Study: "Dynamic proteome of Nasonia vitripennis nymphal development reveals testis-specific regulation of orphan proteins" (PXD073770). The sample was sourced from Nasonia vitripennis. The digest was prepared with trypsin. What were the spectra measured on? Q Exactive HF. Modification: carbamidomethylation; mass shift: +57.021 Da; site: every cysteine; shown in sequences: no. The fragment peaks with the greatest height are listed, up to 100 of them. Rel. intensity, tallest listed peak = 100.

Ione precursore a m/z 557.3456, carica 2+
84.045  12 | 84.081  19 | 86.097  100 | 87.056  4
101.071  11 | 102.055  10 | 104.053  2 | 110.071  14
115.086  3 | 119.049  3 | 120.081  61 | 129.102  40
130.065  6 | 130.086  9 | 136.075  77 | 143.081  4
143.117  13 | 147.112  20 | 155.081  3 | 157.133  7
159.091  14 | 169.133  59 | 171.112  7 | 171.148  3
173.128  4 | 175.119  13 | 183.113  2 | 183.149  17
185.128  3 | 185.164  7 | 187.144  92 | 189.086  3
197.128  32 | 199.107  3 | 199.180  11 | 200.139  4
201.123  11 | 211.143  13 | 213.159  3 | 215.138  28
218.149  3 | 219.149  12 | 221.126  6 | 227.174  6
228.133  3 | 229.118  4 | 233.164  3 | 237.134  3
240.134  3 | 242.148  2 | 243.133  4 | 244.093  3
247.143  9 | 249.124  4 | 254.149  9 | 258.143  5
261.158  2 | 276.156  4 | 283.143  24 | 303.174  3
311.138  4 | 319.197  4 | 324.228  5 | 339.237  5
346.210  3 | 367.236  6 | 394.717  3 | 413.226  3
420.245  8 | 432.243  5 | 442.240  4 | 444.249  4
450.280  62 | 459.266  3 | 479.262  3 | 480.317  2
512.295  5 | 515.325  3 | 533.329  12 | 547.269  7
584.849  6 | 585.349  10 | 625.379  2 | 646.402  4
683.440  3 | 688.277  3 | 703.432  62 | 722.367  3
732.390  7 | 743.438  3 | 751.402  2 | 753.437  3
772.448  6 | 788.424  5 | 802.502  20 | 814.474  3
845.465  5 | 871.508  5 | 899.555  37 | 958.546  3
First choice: TLPVGILTTAK - confident
Precursor error: -3.5 ppm
Bonds covered: 8 of 10
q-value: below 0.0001
Neutral mass: 1112.677 Da
Peak assignments:
| m/z | ion |
|---|---|
| 84.081 | imm(K-17) |
| 86.097 | imm(L/I) |
| 129.102 | y1-18 |
| 130.086 | y1-17 |
| 143.117 | internal GI-28 |
| 147.112 | y1 |
| 171.112 | internal GI |
| 183.149 | internal LP-28 |
| 187.144 | a2 |
| 197.128 | b2-18 |
| 199.180 | internal IL-28 |
| 200.139 | y2-18 |
| 201.123 | y2-17 |
| 211.143 | internal LP |
| 215.138 | b2 |
| 218.149 | y2 |
| 227.174 | internal IL |
| 254.149 | internal PVG |
| 319.197 | y3 |
| 367.236 | internal LPVG |
| 420.245 | y4 |
| 450.280 | y9^2 |
| 480.317 | internal PVGIL |
| 533.329 | y5 |
| 703.432 | y7 |
| 802.502 | y8 |
| 899.555 | y9 |